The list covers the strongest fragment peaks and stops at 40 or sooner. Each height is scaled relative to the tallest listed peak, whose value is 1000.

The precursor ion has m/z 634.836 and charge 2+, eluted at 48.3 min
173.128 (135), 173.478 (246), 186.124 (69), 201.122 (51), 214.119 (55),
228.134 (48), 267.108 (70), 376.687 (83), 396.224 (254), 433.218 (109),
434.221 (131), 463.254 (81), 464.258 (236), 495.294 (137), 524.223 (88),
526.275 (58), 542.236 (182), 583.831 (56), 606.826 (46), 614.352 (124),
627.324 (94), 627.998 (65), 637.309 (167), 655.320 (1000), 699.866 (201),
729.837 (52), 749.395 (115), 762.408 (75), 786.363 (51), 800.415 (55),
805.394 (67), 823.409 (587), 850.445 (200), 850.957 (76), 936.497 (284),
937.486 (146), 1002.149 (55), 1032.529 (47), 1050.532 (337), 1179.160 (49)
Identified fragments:
186.124 → internal NV-CO
201.122 → y2-H2O
214.119 → internal NV
228.134 → internal IN
267.108 → b2
376.687 → b7²⁺
396.224 → internal PAIN
495.294 → internal PAINV
524.223 → b5-H2O
542.236 → b5
614.352 → y6
627.324 → a6
637.309 → b6-H2O
655.320 → b6
805.394 → b8-H2O
823.409 → b8
936.497 → b9
1032.529 → b10-H2O
1050.532 → b10
Likeliest peptide: EHGFAIPAINVT
Conf.: 50%
Alternatives: EHGFALPAINVT (50%)
Observed mass: 1267.657 Da

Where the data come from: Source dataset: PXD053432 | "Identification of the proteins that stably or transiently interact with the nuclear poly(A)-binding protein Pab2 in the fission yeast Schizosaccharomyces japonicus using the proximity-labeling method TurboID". The sample material stems from Schizosaccharomyces japonicus. Conditions of this sample: material: vegetative cells; genotype: Pab2-TurboID fusion; treatment: bait: Pab2-TurboID proximity labeling; extract: streptavidin enrichment of biotinylated proteins. Proteins were digested with trypsin. Fragment spectra were generated by HCD and measured on Orbitrap Fusion.